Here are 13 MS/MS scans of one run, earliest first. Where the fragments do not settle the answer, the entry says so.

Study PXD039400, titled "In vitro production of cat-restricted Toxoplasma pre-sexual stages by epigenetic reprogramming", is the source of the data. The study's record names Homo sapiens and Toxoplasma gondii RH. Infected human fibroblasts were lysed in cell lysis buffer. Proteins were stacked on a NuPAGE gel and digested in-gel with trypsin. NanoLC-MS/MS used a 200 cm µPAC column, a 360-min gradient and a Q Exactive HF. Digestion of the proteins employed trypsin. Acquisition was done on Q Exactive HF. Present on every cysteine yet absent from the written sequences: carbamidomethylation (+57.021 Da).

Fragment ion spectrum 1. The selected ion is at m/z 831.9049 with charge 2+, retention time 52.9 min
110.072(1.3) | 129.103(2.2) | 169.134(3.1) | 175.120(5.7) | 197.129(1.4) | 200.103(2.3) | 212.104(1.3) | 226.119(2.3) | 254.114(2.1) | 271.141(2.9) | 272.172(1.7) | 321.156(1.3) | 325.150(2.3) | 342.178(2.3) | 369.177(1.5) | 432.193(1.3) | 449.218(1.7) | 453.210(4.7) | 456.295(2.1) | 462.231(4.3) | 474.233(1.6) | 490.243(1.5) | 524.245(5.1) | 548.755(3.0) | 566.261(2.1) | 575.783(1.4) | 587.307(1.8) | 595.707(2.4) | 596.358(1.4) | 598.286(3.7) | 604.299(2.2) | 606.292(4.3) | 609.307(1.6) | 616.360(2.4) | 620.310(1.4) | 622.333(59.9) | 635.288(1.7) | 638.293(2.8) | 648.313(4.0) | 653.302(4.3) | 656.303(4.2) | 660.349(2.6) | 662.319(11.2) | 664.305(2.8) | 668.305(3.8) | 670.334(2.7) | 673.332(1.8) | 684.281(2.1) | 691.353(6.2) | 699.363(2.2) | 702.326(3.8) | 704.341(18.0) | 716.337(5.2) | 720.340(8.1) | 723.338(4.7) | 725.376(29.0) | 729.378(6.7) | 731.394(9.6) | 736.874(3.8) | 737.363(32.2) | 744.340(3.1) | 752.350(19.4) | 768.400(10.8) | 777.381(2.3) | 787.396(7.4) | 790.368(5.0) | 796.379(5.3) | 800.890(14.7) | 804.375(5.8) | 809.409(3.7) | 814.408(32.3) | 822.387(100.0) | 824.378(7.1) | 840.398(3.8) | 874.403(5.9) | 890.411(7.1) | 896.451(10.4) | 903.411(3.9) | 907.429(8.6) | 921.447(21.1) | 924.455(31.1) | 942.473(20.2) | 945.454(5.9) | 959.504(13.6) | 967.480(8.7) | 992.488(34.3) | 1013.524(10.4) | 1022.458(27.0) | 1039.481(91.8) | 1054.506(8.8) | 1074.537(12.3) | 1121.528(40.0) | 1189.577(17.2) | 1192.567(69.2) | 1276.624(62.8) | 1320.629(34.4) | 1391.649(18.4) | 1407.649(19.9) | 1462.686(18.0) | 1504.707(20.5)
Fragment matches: 175.120 = y1 | 200.103 = b2 | 254.114 = b3-NH3 | 271.141 = b3 | 272.172 = y2 | 325.150 = b4-NH3 | 342.178 = b4 | 453.210 = b5-NH3 | 490.243 = y4 | 524.245 = b6-NH3 | 664.305 = y6 | 723.338 = b8-H2O | 804.375 = y8-H2O | 822.387 = y8 | 921.447 = y9 | 992.488 = y10 | 1121.528 = y11 | 1192.567 = y12 | 1320.629 = y13 | 1391.649 = y14 | 1462.686 = y15
ID: QAAAQAEAVASSSSMPR selected as M+1, 99%
PTMs: none
Theoretical neutral mass: 1660.7839 Da
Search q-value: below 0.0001
Organism: Toxoplasma gondii

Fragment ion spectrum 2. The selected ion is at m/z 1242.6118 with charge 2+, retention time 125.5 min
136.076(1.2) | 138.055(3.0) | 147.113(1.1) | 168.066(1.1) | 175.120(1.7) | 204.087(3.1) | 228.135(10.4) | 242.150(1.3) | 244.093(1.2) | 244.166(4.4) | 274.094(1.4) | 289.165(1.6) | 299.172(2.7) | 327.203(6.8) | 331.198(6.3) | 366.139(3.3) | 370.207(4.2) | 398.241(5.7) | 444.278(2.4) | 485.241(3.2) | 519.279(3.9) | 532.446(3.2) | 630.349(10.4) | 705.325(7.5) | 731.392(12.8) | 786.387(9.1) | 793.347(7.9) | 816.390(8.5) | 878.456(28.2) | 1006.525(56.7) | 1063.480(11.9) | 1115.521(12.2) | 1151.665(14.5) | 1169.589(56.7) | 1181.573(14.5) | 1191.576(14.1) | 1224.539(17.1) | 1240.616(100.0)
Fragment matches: 136.076 = immonium Y | 147.113 = y1 | 228.135 = b2 | 242.150 = int. VAA | 244.093 = int. QD | 244.166 = y2 | 299.172 = int. QVA | 327.203 = b3 | 331.198 = y3 | 370.207 = int. QVAA | 398.241 = b4 | 444.278 = y4 | 630.349 = y6 | 731.392 = y7 | 878.456 = y8 | 1006.525 = y10 | 1115.521 = b11 | 1169.589 = y11 | 1240.616 = y12
ID: VQVAAQDSSTQQAYGAFTGELSPK selected as M+1, 98%
PTMs: none
Theoretical neutral mass: 2482.1976 Da
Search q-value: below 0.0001
Organism: Toxoplasma gondii

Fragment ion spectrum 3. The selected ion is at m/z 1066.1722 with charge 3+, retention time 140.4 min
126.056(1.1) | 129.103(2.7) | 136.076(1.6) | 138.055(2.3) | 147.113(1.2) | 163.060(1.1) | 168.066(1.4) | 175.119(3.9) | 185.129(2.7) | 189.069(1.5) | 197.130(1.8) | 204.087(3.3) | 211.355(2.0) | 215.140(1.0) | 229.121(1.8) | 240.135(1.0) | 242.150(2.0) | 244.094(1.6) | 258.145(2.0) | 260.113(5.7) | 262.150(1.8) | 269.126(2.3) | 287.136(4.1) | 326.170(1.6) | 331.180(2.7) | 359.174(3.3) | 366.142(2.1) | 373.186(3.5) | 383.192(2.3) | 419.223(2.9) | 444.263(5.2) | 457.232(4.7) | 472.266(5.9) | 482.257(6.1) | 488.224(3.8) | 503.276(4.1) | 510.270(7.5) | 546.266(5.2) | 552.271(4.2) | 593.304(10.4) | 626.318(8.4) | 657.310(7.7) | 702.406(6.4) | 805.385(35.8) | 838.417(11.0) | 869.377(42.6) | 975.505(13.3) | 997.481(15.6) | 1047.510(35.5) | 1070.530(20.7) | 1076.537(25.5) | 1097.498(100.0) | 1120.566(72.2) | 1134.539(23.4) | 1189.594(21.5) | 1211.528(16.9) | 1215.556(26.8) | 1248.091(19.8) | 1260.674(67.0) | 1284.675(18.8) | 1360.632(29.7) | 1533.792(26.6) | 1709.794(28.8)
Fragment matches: 129.103 = y1-H2O | 147.113 = y1 | 185.129 = b2 | 258.145 = y2-H2O | 373.186 = b4 | 444.263 = a5 | 472.266 = b5 | 510.270 = y4 | 593.304 = y5-CH4SO | 657.310 = y5 | 805.385 = y7-CH4SO | 869.377 = y7 | 997.481 = y8 | 1134.539 = y9 | 1248.091 = y21++
ID: IAMGVETPN[Deamidated]GLNCEFLTVDHKPDM[Oxidation]PHEK, 50% or IAMGVETPNGLNCEFLTVDHKPDM[Oxidation]PHEK selected as M+1, 30% or IAMGVETPNGLN[Deamidated]CEFLTVDHKPDM[Oxidation]PHEK, 10%
The 1 Da shift has two readings: isotope or deamidation.
Organism: Toxoplasma gondii

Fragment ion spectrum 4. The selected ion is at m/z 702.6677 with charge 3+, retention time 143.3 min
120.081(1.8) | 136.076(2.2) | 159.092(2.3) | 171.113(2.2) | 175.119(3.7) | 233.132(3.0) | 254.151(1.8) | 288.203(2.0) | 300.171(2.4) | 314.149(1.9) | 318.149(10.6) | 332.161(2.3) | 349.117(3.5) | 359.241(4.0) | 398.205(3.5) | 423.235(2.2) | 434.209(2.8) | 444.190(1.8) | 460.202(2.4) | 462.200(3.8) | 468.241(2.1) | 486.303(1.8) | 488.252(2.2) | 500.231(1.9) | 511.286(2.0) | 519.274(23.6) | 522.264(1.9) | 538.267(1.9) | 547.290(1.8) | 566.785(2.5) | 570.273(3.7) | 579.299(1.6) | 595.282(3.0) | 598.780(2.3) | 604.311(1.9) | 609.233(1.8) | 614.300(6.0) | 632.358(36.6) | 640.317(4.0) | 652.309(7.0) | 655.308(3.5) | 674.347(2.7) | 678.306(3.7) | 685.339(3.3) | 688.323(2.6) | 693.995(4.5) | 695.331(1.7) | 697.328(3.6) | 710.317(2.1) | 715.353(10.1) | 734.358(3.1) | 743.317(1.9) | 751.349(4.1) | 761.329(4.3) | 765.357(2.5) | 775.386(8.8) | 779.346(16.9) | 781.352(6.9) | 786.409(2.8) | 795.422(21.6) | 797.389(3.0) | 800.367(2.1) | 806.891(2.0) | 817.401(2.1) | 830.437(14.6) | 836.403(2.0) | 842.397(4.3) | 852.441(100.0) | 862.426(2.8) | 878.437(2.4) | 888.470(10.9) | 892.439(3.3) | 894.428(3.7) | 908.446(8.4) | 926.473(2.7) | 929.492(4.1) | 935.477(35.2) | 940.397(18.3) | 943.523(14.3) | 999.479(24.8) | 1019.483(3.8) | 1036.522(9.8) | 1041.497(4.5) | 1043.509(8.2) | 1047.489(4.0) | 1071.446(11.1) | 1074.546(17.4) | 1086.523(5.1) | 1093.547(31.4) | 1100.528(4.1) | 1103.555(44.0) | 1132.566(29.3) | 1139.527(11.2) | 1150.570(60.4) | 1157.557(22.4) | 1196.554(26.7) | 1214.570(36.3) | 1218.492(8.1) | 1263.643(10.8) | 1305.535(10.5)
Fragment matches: 136.076 = immonium Y | 171.113 = b2 | 175.119 = y1 | 288.203 = y2 | 359.241 = y3 | 519.274 = y4 | 570.273 = y10-H2O++ | 598.780 = y11-H2O++ | 632.358 = y5 | 751.349 = a8 | 761.329 = b8-H2O | 765.357 = y14-H2O++ | 779.346 = b8 | 795.422 = y6 | 852.441 = y7 | 892.439 = b9 | 935.477 = y8-CH4SO | 999.479 = y8 | 1036.522 = y9-CH4SO | 1093.547 = y10-CH4SO | 1100.528 = y9 | 1139.527 = y10-H2O | 1150.570 = y11-CH4SO | 1157.557 = y10 | 1196.554 = y11-H2O | 1214.570 = y11
ID: VAMIGSGM[Dioxidation]IGGTM[Oxidation]GYLCALR, 45% or VAM[Dioxidation]IGSGMIGGTM[Oxidation]GYLCALR, 40% or other, 15%
Localization is not certain.
Organism: Toxoplasma gondii

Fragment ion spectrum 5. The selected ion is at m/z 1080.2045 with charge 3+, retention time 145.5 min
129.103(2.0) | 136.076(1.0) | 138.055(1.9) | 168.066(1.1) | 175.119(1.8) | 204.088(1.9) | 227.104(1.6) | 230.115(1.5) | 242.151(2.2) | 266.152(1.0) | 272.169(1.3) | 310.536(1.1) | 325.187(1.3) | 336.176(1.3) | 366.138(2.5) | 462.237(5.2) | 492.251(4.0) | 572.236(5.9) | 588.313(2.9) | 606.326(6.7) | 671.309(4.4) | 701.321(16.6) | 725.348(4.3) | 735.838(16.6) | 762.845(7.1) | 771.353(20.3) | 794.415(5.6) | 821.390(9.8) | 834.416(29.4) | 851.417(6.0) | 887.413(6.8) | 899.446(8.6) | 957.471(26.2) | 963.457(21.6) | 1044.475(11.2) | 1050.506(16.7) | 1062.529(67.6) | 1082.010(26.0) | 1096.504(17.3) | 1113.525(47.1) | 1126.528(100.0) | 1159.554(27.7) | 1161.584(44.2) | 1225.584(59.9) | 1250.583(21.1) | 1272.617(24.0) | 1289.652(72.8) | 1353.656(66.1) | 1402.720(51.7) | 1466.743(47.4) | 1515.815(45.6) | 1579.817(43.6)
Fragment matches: 129.103 = y1-H2O | 136.076 = immonium Y | 230.115 = int. TQ | 242.151 = int. IQ | 492.251 = y4 | 588.313 = b5-H2O | 606.326 = b5 | 701.321 = b12++ | 725.348 = y12-NH3++ | 735.838 = b13-H2O++ | 771.353 = b14-H2O++ | 794.415 = b7 | 834.416 = y7 | 957.471 = b8 | 963.457 = y8 | 1062.529 = y9-CH4SO | 1126.528 = y9 | 1225.584 = y10 | 1289.652 = y11-CH4SO | 1353.656 = y11 | 1466.743 = y12 | 1515.815 = y13-CH4SO | 1579.817 = y13
ID: KTQTFSTYSDNQSAVLIQVYEGERPM[Oxidation]TK selected as M+1, 85% or other, 15%
PTMs: oxidation on M26
Theoretical neutral mass: 3236.5660 Da
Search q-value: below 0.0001
Organism: Toxoplasma gondii

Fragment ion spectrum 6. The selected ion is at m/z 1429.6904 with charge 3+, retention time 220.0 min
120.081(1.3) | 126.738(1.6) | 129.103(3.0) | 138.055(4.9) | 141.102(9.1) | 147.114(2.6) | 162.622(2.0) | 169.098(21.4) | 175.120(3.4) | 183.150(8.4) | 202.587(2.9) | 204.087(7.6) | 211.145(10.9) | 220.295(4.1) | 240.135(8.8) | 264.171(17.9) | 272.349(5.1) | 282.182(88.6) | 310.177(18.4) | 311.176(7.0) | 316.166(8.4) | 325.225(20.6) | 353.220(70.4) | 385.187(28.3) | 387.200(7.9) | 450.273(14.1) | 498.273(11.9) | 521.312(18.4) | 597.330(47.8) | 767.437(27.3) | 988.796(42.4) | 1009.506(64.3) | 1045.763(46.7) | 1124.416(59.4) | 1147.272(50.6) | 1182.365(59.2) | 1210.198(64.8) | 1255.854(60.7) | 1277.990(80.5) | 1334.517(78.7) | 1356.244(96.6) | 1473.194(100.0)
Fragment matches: 120.081 = immonium F | 129.103 = y1-H2O | 141.102 = a2 | 147.114 = y1 | 169.098 = b2 | 240.135 = int. APA | 264.171 = b3-H2O | 282.182 = b3 | 310.177 = y2 | 316.166 = int. PAF | 325.225 = a4 | 353.220 = b4 | 450.273 = b5 | 521.312 = b6 | 597.330 = y5 | 767.437 = y7 | 1473.194 = y25++
ID: APLAPAFSIQESEAETQTDEERNYN[Deamidated]LLEENQGLSTVYK selected as M+1, 25% or APLAPAFSIQESEAETQTDEERN[Deamidated]YNLLEENQGLSTVYK selected as M+1, 25% or APLAPAFSIQESEAETQTDEERNYNLLEEN[Deamidated]QGLSTVYK selected as M+1, 15% or APLAPAFSIQESEAETQTDEERNYNLLEENQGLSTVYK selected as M+2, 5% or other, 30%
The 1 Da shift has two readings: isotope or deamidation.

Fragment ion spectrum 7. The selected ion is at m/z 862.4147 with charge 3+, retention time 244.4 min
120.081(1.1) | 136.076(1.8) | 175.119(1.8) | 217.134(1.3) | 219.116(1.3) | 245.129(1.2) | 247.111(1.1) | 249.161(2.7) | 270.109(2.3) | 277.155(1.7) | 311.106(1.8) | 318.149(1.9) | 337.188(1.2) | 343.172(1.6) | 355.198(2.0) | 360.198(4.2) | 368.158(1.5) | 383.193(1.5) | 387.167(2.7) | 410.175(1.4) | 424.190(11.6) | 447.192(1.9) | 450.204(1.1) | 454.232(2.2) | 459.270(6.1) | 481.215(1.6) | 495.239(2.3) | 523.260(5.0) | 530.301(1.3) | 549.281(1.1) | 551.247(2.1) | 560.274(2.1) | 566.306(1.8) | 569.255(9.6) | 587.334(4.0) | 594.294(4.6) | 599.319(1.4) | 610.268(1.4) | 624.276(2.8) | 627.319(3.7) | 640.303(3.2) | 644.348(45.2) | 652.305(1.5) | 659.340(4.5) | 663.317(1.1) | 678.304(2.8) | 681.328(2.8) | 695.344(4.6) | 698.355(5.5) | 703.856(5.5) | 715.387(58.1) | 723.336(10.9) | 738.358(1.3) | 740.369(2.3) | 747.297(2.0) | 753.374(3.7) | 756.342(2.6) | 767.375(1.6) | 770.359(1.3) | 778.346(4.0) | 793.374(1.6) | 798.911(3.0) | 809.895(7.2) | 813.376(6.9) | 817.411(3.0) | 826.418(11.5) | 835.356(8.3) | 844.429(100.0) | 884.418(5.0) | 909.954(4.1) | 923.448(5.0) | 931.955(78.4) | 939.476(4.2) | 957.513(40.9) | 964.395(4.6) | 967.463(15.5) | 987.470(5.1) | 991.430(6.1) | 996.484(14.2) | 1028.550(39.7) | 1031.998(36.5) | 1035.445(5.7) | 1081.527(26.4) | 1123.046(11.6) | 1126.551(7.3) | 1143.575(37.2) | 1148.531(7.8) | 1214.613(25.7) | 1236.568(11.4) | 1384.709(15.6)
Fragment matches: 120.081 = immonium F | 136.076 = immonium Y | 175.119 = y1 | 217.134 = int. PF-CO | 219.116 = int. M[Oxidation]V-CO | 245.129 = int. PF | 247.111 = int. M[Oxidation]V | 249.161 = a2 | 277.155 = b2 | 311.106 = int. YM[Oxidation] | 318.149 = int. M[Oxidation]VA | 343.172 = y3-NH3 | 360.198 = y3 | 410.175 = int. YM[Oxidation]V | 424.190 = b3 | 447.192 = int. M[Oxidation]VAE | 459.270 = y4 | 481.215 = int. YM[Oxidation]VA | 523.260 = b4 | 530.301 = b5-CH4SO | 587.334 = y5 | 594.294 = b5 | 627.319 = y6-NH3 | 644.348 = y6 | 659.340 = b6-CH4SO | 695.344 = a6 | 698.355 = y7-NH3 | 715.387 = y7 | 723.336 = b6 | 809.895 = y16++ | 826.418 = y8-H2O | 844.429 = y8 | 923.448 = y18-NH3++ | 931.955 = y18++ | 957.513 = y9 | 967.463 = b8 | 987.470 = y19-H2O++ | 996.484 = y19++ | 1028.550 = y10 | 1031.998 = y20++ | 1081.527 = y21++ | 1126.551 = y11-NH3 | 1143.575 = y11 | 1214.613 = y12 | 1236.568 = y23++ | 1384.709 = y14
ID: LYM[Oxidation]VAEPFPDGLADAIEAGQVNAR and a sodium ion in place of a proton (+21.982 Da), position not fixed by the fragments, 90%
Organism: Toxoplasma gondii

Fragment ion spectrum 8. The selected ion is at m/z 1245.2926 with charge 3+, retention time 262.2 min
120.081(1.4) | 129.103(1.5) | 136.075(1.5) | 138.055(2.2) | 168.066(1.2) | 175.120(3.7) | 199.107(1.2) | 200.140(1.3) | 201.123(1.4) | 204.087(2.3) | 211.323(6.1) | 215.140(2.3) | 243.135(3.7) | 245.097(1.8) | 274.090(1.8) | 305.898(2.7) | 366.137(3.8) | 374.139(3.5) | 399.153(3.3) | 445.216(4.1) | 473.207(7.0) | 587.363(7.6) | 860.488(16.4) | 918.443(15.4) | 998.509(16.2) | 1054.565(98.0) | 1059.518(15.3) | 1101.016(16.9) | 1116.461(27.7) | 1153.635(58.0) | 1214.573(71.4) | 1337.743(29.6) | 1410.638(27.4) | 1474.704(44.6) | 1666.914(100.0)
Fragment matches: 120.081 = immonium F | 175.120 = y1 | 201.123 = int. TV | 215.140 = int. LE-CO | 243.135 = int. LE | 587.363 = b5 | 860.488 = y8 | 1054.565 = y10 | 1153.635 = y11 | 1337.743 = y13 | 1666.914 = y16
ID: IGLFRPGM[Oxidation]QFEATDQATGEPMTALVGHTVLEATAR selected as M+2, 45% or IGLFRP[Oxidation]GMQFEATDQATGEPMTALVGHTVLEATAR selected as M+2, 10% or other, 45%
Localization is not certain.

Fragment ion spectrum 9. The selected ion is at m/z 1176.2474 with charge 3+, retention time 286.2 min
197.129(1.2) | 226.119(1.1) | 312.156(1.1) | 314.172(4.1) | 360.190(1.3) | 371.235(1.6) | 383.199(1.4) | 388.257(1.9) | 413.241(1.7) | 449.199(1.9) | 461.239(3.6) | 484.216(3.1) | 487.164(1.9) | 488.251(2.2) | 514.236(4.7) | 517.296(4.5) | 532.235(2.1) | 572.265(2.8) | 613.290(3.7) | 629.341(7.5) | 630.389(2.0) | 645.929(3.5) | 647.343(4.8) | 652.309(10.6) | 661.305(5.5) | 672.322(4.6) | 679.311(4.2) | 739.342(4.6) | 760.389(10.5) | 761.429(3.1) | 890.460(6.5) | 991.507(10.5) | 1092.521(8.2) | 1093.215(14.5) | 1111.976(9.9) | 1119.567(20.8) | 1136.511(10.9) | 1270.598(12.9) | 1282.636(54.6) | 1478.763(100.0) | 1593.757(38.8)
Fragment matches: 197.129 = int. PV | 226.119 = int. PQ | 312.156 = int. VDP | 314.172 = b3 | 360.190 = int. PVY | 371.235 = y3-NH3 | 388.257 = y3 | 413.241 = b4 | 461.239 = int. VDVF | 484.216 = int. PQSGN | 488.251 = int. PVYQ | 517.296 = y4 | 629.341 = b6-H2O | 630.389 = y5 | 647.343 = b6 | 761.429 = y6 | 890.460 = y7 | 991.507 = y8 | 1119.567 = y9 | 1282.636 = y10 | 1478.763 = y12 | 1593.757 = y13
ID: VVDVFSMPQSGNSVSVEAVDPVYQTEMLEQLK selected as M+1, 85% or other, 15%
PTMs: none
Theoretical neutral mass: 3524.7055 Da
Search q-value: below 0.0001
Organism: Toxoplasma gondii

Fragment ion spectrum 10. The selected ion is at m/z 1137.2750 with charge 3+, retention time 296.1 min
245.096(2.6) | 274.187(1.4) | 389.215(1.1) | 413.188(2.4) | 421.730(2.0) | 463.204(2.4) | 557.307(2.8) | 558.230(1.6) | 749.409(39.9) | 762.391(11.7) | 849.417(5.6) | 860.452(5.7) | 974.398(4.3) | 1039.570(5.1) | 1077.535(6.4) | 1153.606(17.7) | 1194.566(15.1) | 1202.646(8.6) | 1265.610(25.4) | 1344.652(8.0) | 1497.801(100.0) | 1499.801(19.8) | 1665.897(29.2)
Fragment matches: 245.096 = int. PM[Oxidation] | 421.730 = b9-H2O++ | 557.307 = b12-H2O++ | 749.409 = y14++ | 762.391 = y7 | 849.417 = y8 | 860.452 = b9 | 1077.535 = y10 | 1202.646 = b13 | 1497.801 = y14 | 1499.801 = b16 | 1665.897 = y16
ID: HPSAPALSVLASAPSLPM[Oxidation]PAPPLLEVSPFQSGAR selected as M+1, 60% or other, 40%

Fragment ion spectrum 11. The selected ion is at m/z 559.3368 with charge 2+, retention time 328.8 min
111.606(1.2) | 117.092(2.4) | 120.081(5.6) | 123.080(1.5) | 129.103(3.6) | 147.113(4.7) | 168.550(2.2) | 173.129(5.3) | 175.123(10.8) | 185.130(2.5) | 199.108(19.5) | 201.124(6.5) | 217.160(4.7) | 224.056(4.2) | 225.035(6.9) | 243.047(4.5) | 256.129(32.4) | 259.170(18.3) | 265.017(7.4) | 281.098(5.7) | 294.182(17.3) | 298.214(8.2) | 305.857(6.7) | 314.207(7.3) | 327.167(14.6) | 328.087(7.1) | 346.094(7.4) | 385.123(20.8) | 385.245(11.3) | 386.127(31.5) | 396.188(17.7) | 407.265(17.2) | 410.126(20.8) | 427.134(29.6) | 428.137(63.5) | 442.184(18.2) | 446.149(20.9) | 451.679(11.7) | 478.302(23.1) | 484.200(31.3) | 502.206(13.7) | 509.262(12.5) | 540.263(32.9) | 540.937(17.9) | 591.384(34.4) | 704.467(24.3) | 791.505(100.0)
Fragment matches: 120.081 = immonium F | 129.103 = y1-H2O | 147.113 = y1 | 173.129 = int. SL-CO | 185.130 = int. LA | 199.108 = b2 | 201.124 = int. SL | 256.129 = b3 | 294.182 = y2 | 298.214 = int. LLA | 314.207 = int. SLL | 327.167 = b4 | 385.245 = int. ASLL | 396.188 = b5-H2O | 407.265 = y3 | 478.302 = y4 | 591.384 = y5 | 704.467 = y6 | 791.505 = y7
ID: [Formyl]-VAGASLLALFK, 90%
PTMs: formylation on the N-terminus
Theoretical neutral mass: 1116.6543 Da
Precursor mass error: +4.2 ppm
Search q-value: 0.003
Organism: Toxoplasma gondii

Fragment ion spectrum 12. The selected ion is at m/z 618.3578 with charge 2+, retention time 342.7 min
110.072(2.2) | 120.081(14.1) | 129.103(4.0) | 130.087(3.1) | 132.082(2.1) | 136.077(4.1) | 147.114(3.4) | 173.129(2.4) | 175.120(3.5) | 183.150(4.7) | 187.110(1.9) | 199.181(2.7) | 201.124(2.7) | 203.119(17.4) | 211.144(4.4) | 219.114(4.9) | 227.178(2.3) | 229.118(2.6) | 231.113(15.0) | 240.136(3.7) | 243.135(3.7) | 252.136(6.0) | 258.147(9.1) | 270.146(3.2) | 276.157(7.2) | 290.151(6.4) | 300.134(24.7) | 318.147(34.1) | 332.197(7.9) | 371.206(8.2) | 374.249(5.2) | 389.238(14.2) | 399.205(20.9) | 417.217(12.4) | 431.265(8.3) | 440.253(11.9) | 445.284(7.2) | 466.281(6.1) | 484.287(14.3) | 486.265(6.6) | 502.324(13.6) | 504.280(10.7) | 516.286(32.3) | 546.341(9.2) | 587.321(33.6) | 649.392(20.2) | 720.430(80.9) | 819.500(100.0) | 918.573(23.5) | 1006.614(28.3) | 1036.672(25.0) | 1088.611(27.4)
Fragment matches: 120.081 = immonium F | 129.103 = y1-H2O | 130.087 = y1-NH3 | 147.114 = y1 | 187.110 = int. SV | 199.181 = int. LL-CO | 203.119 = a2 | 219.114 = int. AF | 227.178 = int. LL | 231.113 = b2 | 243.135 = int. LE | 258.147 = y2-H2O | 276.157 = y2 | 290.151 = a3 | 300.134 = b3-H2O | 318.147 = b3 | 332.197 = int. AFL | 374.249 = int. FLL | 389.238 = y3 | 399.205 = b4-H2O | 417.217 = b4 | 431.265 = int. VAFL | 445.284 = int. AFLL | 502.324 = y4 | 516.286 = b5 | 587.321 = b6 | 649.392 = y5 | 720.430 = y6 | 819.500 = y7 | 918.573 = y8
ID: [Delta:H(2)C(2)]-FGSVVAFLLEK, 90%
PTMs: an acetaldehyde adduct on the N-terminus
Theoretical neutral mass: 1234.6962 Da
Precursor mass error: +4.0 ppm
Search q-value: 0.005
Organism: Toxoplasma gondii

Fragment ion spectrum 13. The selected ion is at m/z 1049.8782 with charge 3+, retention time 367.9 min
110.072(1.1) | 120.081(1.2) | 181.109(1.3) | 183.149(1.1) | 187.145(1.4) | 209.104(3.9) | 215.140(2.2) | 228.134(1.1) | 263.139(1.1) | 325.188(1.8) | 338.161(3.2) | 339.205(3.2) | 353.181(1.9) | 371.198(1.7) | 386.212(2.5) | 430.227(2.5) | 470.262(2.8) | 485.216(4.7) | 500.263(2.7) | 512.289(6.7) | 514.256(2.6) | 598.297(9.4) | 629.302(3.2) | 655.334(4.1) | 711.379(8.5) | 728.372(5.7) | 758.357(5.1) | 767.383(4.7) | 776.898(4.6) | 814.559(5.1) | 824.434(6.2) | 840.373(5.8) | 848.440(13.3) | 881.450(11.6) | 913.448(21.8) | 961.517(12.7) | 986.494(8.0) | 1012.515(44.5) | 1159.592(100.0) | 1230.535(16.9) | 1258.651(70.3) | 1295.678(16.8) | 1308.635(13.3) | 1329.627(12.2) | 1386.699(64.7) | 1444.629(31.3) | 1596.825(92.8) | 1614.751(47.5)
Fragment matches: 110.072 = immonium H | 120.081 = immonium F | 181.109 = a2 | 209.104 = b2 | 228.134 = int. QV | 338.161 = b3-H2O | 339.205 = int. PIQ | 386.212 = y4 | 485.216 = b4 | 500.263 = y5 | 598.297 = b5 | 629.302 = y6 | 711.379 = b6 | 728.372 = y7 | 767.383 = b13-H2O++ | 848.440 = b7 | 881.450 = b15++ | 913.448 = y9 | 961.517 = b8 | 986.494 = b17-NH3++ | 1012.515 = y10 | 1159.592 = y11 | 1258.651 = y12 | 1308.635 = b11 | 1386.699 = y13 | 1596.825 = y15
ID: HAFEIIHLMTDKN[Deamidated]PIQVFVNAVENGGPR, 85% or HAFEIIHLMTDKNPIQVFVNAVENGGPR selected as M+1, 5%
The 1 Da shift has two readings: isotope or deamidation.
PTMs: deamidation on N13
Theoretical neutral mass: 3146.5971 Da
Precursor mass error: +5.0 ppm
Organism: Toxoplasma gondii